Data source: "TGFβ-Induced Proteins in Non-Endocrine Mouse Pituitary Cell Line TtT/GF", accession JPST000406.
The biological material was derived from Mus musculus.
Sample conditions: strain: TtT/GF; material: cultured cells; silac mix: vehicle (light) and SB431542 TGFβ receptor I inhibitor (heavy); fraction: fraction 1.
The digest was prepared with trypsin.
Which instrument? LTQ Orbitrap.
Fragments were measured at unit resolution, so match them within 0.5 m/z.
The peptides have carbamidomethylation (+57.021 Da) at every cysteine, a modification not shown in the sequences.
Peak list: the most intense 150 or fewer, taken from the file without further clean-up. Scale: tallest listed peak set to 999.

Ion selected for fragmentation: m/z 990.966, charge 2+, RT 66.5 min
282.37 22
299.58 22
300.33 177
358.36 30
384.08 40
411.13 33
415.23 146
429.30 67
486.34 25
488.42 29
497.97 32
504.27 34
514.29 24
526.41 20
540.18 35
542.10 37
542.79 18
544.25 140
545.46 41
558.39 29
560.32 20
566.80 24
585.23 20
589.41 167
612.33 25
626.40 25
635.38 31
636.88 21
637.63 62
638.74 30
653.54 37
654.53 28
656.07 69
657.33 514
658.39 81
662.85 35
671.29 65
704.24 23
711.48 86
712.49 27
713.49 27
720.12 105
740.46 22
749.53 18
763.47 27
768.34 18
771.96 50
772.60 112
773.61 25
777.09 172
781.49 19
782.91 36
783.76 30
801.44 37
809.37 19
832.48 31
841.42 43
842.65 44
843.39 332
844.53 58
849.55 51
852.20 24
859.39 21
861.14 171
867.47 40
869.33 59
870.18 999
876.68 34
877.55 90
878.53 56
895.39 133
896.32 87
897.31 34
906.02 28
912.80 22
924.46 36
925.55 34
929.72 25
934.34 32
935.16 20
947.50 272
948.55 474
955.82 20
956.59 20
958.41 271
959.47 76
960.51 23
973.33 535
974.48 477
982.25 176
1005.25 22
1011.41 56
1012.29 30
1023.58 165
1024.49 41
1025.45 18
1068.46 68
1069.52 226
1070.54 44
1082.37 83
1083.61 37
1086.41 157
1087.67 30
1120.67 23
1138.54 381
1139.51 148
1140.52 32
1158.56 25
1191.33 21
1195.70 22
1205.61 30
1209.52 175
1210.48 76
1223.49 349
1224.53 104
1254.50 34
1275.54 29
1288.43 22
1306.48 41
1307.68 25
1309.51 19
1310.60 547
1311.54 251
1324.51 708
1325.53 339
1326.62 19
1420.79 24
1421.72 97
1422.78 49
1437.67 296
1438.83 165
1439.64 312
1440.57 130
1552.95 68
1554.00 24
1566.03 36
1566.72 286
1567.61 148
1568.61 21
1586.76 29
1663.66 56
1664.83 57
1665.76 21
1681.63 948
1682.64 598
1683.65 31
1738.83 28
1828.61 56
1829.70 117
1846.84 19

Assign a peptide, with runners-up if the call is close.
IEWLESHQDADIEDFK[+6.0201] (firm)

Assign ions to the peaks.
y2 at 300.33, y3 at 415.23, y4 at 544.25, y5 at 657.33, y7 at 843.39, y8 at 958.41, y9 at 1086.41, y10 at 1223.49, y11 at 1310.60, y12 at 1439.64, y13++ at 777.09, y14 at 1738.83, y14++ at 870.18, b3 at 429.30, b5 at 671.29, b7 at 895.39, b8 at 1023.58, b9 at 1138.54, b10 at 1209.52, b11 at 1324.51, b12 at 1437.67, b13 at 1566.72, b14 at 1681.63, y9-H2O at 1068.46, y9-NH3 at 1069.52, y10-H2O at 1205.61, y12-H2O++ at 711.48, b3-H2O at 411.13, b11-H2O at 1306.48, b14-H2O at 1663.66, a4 at 514.29, a7 at 867.47, precursor-H2O++ at 982.25, y5 isotope at 658.39, y7 isotope at 844.53, b7 isotope at 896.32, y8 isotope at 959.47, b8 isotope at 1024.49, y9-NH3 isotope at 1070.54, b9 isotope at 1139.51, b10 isotope at 1210.48, y10 isotope at 1224.53, y11 isotope at 1311.54, b11 isotope at 1325.53, b12 isotope at 1438.83, y12 isotope at 1440.57, b13 isotope at 1567.61, b14 isotope at 1682.64

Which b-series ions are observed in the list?
b3, b5, b7, b8, b9, b10, b11, b12, b13 and b14.

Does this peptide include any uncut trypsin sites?
No.